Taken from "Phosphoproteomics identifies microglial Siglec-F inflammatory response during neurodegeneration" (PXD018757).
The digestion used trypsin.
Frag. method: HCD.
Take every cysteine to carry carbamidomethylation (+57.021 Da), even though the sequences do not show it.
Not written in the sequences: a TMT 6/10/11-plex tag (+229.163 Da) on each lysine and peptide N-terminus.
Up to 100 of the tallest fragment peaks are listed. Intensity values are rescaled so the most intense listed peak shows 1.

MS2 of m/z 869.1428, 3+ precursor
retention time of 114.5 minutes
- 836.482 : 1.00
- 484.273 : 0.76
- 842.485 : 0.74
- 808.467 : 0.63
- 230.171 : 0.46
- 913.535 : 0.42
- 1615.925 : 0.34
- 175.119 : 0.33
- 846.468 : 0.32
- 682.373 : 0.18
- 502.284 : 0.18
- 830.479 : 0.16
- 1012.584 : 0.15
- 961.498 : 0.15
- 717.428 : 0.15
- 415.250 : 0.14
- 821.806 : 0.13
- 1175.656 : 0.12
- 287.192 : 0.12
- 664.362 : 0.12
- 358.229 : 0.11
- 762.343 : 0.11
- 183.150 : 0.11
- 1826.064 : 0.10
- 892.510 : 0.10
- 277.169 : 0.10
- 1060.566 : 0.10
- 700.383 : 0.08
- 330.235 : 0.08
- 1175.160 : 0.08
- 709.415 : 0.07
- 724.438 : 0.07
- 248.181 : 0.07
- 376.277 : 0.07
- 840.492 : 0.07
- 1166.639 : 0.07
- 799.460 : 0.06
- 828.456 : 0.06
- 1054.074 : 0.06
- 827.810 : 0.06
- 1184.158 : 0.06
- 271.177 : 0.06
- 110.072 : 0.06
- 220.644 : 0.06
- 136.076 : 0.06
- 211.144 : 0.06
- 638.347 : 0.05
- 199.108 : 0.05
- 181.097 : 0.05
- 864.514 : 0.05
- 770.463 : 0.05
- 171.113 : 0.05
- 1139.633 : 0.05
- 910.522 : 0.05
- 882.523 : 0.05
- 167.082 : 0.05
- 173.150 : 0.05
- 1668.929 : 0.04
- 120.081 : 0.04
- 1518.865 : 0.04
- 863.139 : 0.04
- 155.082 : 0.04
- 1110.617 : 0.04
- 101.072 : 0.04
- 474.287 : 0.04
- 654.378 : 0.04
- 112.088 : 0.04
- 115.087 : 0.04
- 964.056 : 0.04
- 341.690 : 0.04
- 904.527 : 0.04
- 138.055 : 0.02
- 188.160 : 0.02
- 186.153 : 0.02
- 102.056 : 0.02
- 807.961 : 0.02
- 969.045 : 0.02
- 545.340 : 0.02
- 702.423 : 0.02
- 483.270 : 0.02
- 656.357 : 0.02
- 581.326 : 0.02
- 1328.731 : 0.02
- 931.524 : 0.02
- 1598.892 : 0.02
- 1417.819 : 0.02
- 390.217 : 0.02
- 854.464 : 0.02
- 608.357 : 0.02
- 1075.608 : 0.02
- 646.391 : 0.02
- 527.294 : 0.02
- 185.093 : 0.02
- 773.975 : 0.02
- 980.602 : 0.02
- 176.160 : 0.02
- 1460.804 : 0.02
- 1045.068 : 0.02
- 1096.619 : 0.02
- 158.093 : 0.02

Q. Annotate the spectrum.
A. 175.12 -> y1 | 545.34 -> y5 | 646.39 -> y6 | 717.43 -> y7 | 846.47 -> y8 | 961.50 -> y9 | 1060.57 -> y10 | 1417.82 -> y11 | 709.42 -> y11²⁺ | 1518.87 -> y12 | 1615.93 -> y13 | 808.47 -> y13²⁺ | 1826.06 -> y15 | 913.54 -> y15²⁺ | 964.06 -> y16²⁺ | 1012.58 -> y17²⁺ | 287.19 -> b1 | 358.23 -> b2 | 415.25 -> b3 | 158.09 -> y1-NH3 | 271.18 -> y2-NH3 | 828.46 -> y8-H2O | 1598.89 -> y13-NH3 | 799.46 -> y13-H2O²⁺ | 904.53 -> y15-H2O²⁺ | 1075.61 -> y19-H3PO4²⁺ | 484.27 -> b4-H3PO4 | 581.33 -> b5-H3PO4 | 682.37 -> b6-H3PO4 | 762.34 -> b6-H2O | 892.51 -> b8-H3PO4 | 724.44 -> b11-H3PO4²⁺ | 773.98 -> b12-H3PO4²⁺ | 931.52 -> b15-H3PO4²⁺ | 1054.07 -> b18-H3PO4²⁺ | 1110.62 -> b19-H3PO4²⁺ | 330.24 -> a2 | 836.48 -> prec-H3PO4³⁺ | 863.14 -> prec-H2O³⁺ | 171.11 -> internal GL | 181.10 -> internal PT-H2O | 183.15 -> internal PL-CO | 199.11 -> internal PT | 211.14 -> internal PL | 770.46 -> internal PTKVD | 102.06 -> immonium E | 112.09 -> immonium R-NH3 | 230.17 -> intact tag

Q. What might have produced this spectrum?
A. GAGS[Phospho]PTPLPTKVDEATSGLIR
Confidence: fairly confident, 85%
Close rivals: GAGSPT[Phospho]PLPTKVDEATSGLIR (doubtful, 10%)